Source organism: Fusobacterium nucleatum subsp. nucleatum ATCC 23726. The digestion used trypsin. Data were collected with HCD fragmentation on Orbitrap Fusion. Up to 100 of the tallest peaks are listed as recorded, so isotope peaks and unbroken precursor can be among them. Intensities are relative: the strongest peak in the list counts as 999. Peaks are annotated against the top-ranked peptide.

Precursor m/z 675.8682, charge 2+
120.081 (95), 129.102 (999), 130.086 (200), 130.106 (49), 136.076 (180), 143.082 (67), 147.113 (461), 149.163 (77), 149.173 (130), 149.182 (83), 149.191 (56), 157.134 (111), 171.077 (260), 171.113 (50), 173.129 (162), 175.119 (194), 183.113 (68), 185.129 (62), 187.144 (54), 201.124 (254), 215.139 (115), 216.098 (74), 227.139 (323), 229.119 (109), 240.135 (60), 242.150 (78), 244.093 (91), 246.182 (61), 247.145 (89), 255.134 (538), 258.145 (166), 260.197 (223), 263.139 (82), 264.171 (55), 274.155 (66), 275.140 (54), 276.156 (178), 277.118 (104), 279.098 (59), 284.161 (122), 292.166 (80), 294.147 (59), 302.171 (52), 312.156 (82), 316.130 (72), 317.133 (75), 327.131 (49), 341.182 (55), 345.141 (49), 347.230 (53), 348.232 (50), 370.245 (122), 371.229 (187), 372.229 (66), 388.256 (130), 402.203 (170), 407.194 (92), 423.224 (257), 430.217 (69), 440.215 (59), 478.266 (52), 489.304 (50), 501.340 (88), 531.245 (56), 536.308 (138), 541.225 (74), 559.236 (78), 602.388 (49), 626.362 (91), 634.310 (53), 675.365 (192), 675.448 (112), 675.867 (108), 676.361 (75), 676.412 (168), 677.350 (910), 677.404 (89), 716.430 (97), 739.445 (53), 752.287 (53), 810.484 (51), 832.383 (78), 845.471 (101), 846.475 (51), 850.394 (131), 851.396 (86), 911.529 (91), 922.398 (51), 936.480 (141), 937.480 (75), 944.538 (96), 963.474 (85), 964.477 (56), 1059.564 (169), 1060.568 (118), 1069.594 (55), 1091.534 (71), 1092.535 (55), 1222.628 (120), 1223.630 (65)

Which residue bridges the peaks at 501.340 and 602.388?
Spacing 101.048 -> threonine (T), residue mass 101.048.

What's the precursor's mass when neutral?
First m/z − 1.00728, then × 2: 1349.722 Da.

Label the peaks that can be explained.
147.113: y1 +K; 260.197: y2 +I; 388.256: y3 +Q; 501.340: y4 +I; 602.388: y5 +T; 716.430: y6 +N; 845.471: y7 +E; 944.538: y8 +V; 1059.564: y9 +D; 1222.628: y10 +Y; 292.166: b2 +KY; 407.194: b3 +D; 850.394: b7; 963.474: b8 +I; 1091.534: b9 +Q; 129.102: y1-18; 130.086: y1-17; 370.245: y3-18; 371.229: y3-17; 274.155: b2-18; 275.140: b2-17; 832.383: b7-18; 264.171: a2; 675.867: precursor^2+; 327.131: ENT-18 internal; 345.141: ENT internal; 136.076: imm Y; 130.106: y1-18 iso1; 372.229: y3-17 iso1; 846.475: y7 iso1; 851.396: b7 iso1; 964.477: b8 iso1; 1060.568: y9 iso1; 1092.535: b9 iso1; 1223.630: y10 iso1

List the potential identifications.
KYDVENTIQIK [confident]

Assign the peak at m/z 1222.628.
m/z: 1222.628 | Ion: y10 | Description: the last 10 residues (YDVENTIQIK), charge 1+